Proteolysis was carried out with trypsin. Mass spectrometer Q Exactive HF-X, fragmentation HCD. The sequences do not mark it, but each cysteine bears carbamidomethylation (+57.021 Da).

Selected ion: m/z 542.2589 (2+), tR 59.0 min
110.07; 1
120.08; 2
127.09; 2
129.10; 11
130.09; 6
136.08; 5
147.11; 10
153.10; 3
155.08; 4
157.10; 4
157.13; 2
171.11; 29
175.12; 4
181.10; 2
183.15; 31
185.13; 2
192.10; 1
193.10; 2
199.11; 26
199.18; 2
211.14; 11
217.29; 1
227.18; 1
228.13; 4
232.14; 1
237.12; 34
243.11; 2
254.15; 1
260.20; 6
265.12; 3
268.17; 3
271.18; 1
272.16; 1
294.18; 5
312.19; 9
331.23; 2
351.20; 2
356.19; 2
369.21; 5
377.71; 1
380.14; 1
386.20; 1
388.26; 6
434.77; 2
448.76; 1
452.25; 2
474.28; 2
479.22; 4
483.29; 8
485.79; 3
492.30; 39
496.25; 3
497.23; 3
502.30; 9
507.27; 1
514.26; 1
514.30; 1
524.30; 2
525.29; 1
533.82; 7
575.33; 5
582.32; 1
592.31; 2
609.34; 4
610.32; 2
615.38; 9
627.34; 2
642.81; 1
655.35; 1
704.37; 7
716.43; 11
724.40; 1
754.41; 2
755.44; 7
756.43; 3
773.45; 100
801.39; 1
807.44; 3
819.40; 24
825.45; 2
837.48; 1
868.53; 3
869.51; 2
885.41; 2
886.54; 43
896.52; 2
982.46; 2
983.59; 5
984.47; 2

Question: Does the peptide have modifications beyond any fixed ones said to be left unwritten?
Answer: None.

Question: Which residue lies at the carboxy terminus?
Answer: Arginine, symbol R.

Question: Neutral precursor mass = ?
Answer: 1082.503 Da. Working: subtract the proton mass 1.00728 from the m/z, then multiply by 2.

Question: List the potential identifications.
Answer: TYDETWIR
Chance of being right: 99%

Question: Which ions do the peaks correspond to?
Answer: a2 (237.12), y6 (819.40), y5 (704.37), imm. Y (136.08), y4 (575.33), y1 (175.12), b2 (265.12), y3 (474.28), y7 (982.46), y6-18 (801.39), b3 (380.14), y2-17 (271.18)
Likely interfering peptide: TPIGTLNGALK (2+, m/z 542.82): y1 (147.11), b2 (199.11), y2 (260.20), b3 (312.19), y3 (331.23), b4 (369.21), y4 (388.26), y5 (502.30), y6 (615.38), y7 (716.43), b8 (754.41), y8 (773.45), b9 (825.45), y9 (886.54), y10 (983.59)